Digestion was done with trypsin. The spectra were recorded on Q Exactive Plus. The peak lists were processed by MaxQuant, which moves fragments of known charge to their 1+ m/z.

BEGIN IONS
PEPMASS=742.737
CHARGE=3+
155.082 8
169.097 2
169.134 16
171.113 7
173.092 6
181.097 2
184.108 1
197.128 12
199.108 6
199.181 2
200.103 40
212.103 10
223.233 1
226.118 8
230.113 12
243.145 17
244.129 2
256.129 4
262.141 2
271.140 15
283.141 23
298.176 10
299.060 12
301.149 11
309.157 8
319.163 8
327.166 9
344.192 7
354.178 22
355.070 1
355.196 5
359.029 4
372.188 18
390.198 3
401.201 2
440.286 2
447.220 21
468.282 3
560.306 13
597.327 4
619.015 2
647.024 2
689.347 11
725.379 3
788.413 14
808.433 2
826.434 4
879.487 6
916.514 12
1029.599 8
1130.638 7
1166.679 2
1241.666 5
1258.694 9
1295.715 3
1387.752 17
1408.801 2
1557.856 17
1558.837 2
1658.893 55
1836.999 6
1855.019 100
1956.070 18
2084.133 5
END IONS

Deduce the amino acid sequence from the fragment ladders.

With m/z 742.737 and charge 3+, the precursor has a neutral mass of 2225.189 Da.

y ions: C-terminus first, starting mass water plus a proton (19.018):
y2 262.141: +243.123 = perhaps D + K, or R + S (order unknown)
y3 319.163: +57.022 = G
y4 390.198: +71.035 = A
y5 447.220: +57.022 = G
y6 560.306: +113.086 = L/I
y7 689.347: +129.041 = E
y8 788.413: +99.066 = V
y9 916.514: +128.101 = K
y10 1029.599: +113.085 = L/I
y11 1130.638: +101.039 = T
y12 1258.694: +128.056 = Q
y13 1387.752: +129.058 = E
y15 1557.856: +170.104 = perhaps A + V, or G + L/I (order unknown)
y16 1658.893: +101.037 = T
y18 1855.019: +196.126 = perhaps P + V (order unknown)
y19 1956.070: +101.051 = T
y 2084.133: +128.063 = perhaps Q, or A + G (order unknown)
Step from the final y ion to the whole peptide (MH+): 142.06 = tentatively A + A

b ladder, starting at 1.007 for a proton, read from the N-terminus:
b 200.103: +199.096 = perhaps A + Q (order unknown)
b 271.140: +71.037 = A
b 372.188: +101.048 = T
b 1836.999: +1464.811 = a gap that this step does not resolve

Given the precursor mass, the b ion at 200.103 and the y ion at 2084.133 break bonds that are 57.03 apart: G

These steps get as far as <142.06>GAT<196.126>T<170.104>EQTLKVELGAG<243.123>, leaving the gaps open. Each L may be isoleucine.

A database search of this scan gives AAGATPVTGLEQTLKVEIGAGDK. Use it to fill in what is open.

142.06 = AA (calculated 142.074)
196.126 = PV (calculated 196.121)
170.104 = GL (calculated 170.106)
243.123 = DK (calculated 243.122)
Whole peptide: calculated 2225.190 Da, measured 2225.189.

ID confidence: confident, 99%
Labelled peaks: y2+ (262.141), y3+ (319.163), y4+ (390.198), y5+ (447.220), y6+ (560.306), y7+ (689.347), y8+ (788.413), y9+ (916.514), y10+ (1029.599), y11+ (1130.638), y12+ (1258.694), y13+ (1387.752), y15+ (1557.856), y16+ (1658.893), y17++ (879.487), y18+ (1855.019), y19+ (1956.070), y21+ (2084.133), b3+ (200.103), b4+ (271.140), b5+ (372.188), b19+ (1836.999), y2-H2O+ (244.129), y3-H2O+ (301.149), y12-NH3+ (1241.666), b5-H2O+ (354.178), a4+ (243.145), a5+ (344.192), internal AT-H2O (155.082), internal PV-CO (169.134), internal GL (171.113), internal AT (173.092), internal TP-H2O (181.097), internal PV (197.128), internal TP (199.108), internal QT-H2O (212.103), internal QT (230.113), internal TPV (298.176), internal GATP (327.166), internal PVTG (355.196), internal TGLE (401.201), internal PVTGL (468.282), internal PVTGLE (597.327)